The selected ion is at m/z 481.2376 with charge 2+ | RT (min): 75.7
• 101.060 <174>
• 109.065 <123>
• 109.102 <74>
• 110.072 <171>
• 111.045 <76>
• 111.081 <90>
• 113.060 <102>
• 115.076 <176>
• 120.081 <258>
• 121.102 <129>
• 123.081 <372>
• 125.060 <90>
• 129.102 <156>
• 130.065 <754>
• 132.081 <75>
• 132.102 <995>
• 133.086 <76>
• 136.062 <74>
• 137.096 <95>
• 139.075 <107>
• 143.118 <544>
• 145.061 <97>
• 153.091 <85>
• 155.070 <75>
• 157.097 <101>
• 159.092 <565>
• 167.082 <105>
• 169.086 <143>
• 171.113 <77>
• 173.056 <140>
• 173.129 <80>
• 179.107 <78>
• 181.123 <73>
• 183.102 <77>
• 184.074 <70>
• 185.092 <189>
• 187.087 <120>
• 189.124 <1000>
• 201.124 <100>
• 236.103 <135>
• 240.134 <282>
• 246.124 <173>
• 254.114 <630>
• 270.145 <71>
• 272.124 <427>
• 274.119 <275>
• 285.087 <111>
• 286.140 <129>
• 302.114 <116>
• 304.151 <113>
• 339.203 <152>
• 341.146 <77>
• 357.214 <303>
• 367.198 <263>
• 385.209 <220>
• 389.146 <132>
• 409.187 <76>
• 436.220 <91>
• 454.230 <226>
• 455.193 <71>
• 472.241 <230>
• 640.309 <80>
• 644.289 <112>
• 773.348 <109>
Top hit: PSSISWDGL - 0.99
PTMs: none
Share of listed intensity explained: 55%
Bond coverage: 7 of 8
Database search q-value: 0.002
Assigned peaks: y1 at 132.102 | internal-DG-CO at 145.061 | a2 at 157.097 | immonium W at 159.092 | b2-H2O at 167.082 | y2-H2O at 171.113 | internal-DG at 173.056 | internal-SI-CO at 173.129 | b2 at 185.092 | y2 at 189.124 | internal-SI at 201.124 | internal-SW-CO at 246.124 | b3-H2O at 254.114 | b3 at 272.124 | internal-SW at 274.119 | y3-H2O at 286.140 | internal-WD at 302.114 | y3 at 304.151 | a4 at 357.214 | b4-H2O at 367.198 | b4 at 385.209 | internal-SWD at 389.146 | b5-H2O at 454.230 | b5 at 472.241 | b6-H2O at 640.309 | b7 at 773.348

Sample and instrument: Source species: Mus musculus. Sample details: material: brain; strain: C57BL/KS; genotype: Lepr db/+; health: lean control; time: age 15 weeks. Which protease was used? None; the peptides were measured undigested. Precursor fragmentation: HCD.